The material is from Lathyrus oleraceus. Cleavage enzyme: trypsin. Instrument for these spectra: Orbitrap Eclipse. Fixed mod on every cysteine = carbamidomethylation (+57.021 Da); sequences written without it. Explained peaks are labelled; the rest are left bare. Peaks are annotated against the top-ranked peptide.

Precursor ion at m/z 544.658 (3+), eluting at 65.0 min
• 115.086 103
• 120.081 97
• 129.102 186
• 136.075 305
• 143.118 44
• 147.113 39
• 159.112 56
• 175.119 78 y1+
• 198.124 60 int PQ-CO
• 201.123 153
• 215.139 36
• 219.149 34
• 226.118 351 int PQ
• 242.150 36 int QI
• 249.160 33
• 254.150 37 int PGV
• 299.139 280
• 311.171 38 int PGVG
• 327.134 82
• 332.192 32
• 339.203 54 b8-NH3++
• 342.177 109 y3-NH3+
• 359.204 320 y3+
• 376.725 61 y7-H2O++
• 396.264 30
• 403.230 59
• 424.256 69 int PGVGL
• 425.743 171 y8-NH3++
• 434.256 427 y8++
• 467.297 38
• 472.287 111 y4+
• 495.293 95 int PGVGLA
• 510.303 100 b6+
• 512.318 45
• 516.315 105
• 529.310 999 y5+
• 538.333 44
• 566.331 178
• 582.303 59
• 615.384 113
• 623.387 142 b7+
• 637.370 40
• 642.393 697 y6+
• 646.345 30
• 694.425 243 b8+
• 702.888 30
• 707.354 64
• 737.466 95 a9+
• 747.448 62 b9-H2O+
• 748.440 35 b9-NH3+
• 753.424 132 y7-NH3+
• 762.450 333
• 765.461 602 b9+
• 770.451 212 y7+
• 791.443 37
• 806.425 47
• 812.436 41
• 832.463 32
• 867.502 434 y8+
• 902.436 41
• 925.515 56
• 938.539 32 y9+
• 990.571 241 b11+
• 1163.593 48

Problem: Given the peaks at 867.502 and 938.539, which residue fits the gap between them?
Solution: That is a gap of 71.037, so it matches alanine (A) (residue mass 71.037).

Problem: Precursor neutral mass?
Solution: It is 1630.952 Da, since (m/z − 1.00728) × 3 gives that value.

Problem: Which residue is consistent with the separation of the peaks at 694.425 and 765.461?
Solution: Subtraction gives 71.036, which matches the residue mass of alanine (A) (71.037).

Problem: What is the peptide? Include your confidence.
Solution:
1. KAPGVGLAAPQIGIPSR 0.99

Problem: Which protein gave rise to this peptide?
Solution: Peptide deformylase (KIW84_077053, A0A9D4VZQ5, Pisum sativum), residues 113 to 129.

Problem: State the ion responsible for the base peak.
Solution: The ion observed at m/z 529.310 is y5+. It represents the last 5 residues (GIPSR), charge 1+.

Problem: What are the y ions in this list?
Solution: y1, y3, y4, y5, y6, y7, y8 and y9.